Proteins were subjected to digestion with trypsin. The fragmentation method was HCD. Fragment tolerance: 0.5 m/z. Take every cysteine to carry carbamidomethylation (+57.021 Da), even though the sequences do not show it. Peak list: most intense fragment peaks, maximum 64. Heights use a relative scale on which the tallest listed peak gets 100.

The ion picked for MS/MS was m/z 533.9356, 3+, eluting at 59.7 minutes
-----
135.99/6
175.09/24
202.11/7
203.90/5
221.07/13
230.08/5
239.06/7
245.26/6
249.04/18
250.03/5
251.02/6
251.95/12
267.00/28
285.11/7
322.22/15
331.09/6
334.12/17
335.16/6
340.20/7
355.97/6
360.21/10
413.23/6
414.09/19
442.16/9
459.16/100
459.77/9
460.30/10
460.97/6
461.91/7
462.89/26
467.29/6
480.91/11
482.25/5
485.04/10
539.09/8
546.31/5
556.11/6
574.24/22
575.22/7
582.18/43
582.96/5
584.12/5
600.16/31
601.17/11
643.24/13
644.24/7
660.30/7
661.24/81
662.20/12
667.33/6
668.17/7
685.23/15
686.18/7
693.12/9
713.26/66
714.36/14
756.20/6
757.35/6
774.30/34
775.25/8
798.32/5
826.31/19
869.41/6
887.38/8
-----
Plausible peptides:
1. EHFADLLLSN[Deamidated]HFR, 99%
Formula: C73H106N20O21
Calculated monoisotopic mass: 1598.7841 Da
Share of listed intensity explained: 68%
Measured neutral mass: 1598.785 Da
Fragment assignments:
* 175.09 = y1
* 322.22 = y2
* 459.16 = y3
* 230.08 = y3(2+)
* 574.24 = y4
* 661.24 = y5
* 331.09 = y5(2+)
* 774.30 = y6
* 887.38 = y7
* 334.12 = y8(3+)
* 667.33 = y11(2+)
* 267.00 = b2
* 414.09 = b3
* 600.16 = b5
* 826.31 = b7
* 442.16 = y3-NH3
* 643.24 = y5-H2O
* 869.41 = y7-H2O
* 249.04 = b2-H2O
* 582.18 = b5-H2O
* 239.06 = a2
* 485.04 = b4 or y12-H2O(3+)
* 713.26 = b6 or b12(2+)
* 575.22 = y4+i
* 601.17 = b5+i
* 662.20 = y5+i
* 775.25 = y6+i